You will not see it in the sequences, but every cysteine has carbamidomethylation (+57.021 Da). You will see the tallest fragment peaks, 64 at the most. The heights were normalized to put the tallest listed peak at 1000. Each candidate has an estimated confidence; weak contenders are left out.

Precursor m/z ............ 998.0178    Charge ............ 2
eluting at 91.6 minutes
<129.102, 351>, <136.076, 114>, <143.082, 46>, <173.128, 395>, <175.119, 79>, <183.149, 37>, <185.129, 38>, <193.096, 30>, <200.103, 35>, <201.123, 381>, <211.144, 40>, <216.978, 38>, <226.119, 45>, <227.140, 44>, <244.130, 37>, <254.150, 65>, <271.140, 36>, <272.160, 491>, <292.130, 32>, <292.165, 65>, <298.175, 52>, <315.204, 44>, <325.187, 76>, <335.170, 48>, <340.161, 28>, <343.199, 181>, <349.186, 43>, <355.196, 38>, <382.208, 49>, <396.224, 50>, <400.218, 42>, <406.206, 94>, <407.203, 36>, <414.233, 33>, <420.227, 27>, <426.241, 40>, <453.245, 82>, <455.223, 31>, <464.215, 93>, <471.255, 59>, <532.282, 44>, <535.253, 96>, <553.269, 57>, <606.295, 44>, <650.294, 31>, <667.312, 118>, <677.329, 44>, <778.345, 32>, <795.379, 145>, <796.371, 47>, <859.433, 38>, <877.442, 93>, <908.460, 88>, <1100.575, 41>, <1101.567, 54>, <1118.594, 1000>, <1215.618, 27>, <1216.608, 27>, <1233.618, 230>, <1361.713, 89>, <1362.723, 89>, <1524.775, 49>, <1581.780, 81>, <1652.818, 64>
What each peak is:
mz,ion
175.119,y1
349.186,y3
406.206,y4
553.269,y5
667.312,y6
795.379,y7
908.460,y8
1118.594,y10
1233.618,y11
1361.713,y12
1524.775,y13
1581.780,y14
1652.818,y15
201.123,b2
272.160,b3
343.199,b4
414.233,b5
471.255,b6
877.442,b9
535.253,y5-H2O
650.294,y6-NH3
778.345,y7-NH3
1100.575,y10-H2O
1101.567,y10-NH3
1215.618,y11-H2O
1216.608,y11-NH3
254.150,b3-H2O
325.187,b4-H2O
396.224,b5-H2O
453.245,b6-H2O
859.433,b9-H2O
173.128,a2
315.204,a4
143.082,internal-AA
183.149,internal-PL-CO
185.129,internal-LA
200.103,internal-AAG
211.144,internal-PL
244.130,internal-KD
271.140,internal-AAAG
292.130,internal-AGY
292.165,internal-YK
464.215,internal-GYKD
136.076,Imm-Y
1362.723,y12 isotope
Top hit: SLAAAGYKDPLLQNFGSSR
Confidence in the match: confident
Theoretical neutral mass: 1994.0221 Da
Precursor mass error: -0.5 ppm
Intensity explained: 83%
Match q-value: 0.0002
From protein: Protein-export membrane protein SecF (secF, B4EU16)
Position in protein: 89-107
Cleavage: one end was not made by the enzyme
Order not fixed by the main ion series: S1-L2, P10-L11

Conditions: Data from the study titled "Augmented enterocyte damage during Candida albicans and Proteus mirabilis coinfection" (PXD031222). Species in the dataset: Candida albicans and Proteus mirabilis HI4320. Experimental condition: strain: HI4320; medium: KBM cell culture medium; treatment: none (unconditioned medium); time: 5 h. The protease here was trypsin. Note that the instrument was Q Exactive HF.